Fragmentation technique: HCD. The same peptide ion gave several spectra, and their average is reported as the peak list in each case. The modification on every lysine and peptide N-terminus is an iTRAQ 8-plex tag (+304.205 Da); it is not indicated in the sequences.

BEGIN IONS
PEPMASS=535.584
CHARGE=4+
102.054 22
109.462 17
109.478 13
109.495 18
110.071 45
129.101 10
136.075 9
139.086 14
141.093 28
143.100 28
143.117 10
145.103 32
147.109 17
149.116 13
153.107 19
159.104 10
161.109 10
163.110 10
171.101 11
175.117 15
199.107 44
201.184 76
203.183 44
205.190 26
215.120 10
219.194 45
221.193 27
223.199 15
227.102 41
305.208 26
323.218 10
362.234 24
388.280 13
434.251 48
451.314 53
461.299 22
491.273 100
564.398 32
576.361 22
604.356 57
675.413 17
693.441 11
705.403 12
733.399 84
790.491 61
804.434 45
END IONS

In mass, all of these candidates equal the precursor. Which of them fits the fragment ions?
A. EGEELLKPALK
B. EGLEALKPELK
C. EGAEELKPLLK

Pick B, EGLEALKPELK.

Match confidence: 0.99
Interpreted peaks: 491.273: b2, 733.399: b4, 790.491: y4, 604.356: b3, 451.314: y1, 434.251: b1, 804.434: b5, 199.107: PE-CO internal, 227.102: PE internal, 564.398: y2, 305.208: cleaved tag, 576.361: a3, 102.054: E immonium, 675.413: b7 2+, 705.403: a4, 693.441: y3